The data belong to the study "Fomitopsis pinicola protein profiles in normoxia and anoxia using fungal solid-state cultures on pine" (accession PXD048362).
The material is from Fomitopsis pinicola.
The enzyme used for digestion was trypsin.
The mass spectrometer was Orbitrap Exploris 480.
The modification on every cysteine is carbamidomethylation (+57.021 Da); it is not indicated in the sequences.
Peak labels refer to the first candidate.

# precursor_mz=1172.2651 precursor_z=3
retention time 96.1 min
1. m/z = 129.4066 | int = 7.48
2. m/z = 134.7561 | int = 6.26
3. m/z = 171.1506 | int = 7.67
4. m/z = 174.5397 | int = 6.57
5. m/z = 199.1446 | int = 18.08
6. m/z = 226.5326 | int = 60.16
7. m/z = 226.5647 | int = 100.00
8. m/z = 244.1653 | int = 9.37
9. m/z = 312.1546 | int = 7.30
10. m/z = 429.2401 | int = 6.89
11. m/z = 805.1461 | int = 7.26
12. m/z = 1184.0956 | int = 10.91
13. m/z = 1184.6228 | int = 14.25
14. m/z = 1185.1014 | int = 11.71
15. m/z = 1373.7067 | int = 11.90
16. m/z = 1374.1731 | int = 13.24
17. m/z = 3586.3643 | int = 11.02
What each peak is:
y2 +PK: 244.17
y4 +AN: 429.24
y22(2+): 1184.10
b2 +VV: 199.14
b12: 1373.71
a2: 171.15
Match: VVVETLQSEYPQLTLDHTLVDSASMVMVANPK - uncertain, 60%
Neutral mass: 3513.773 Da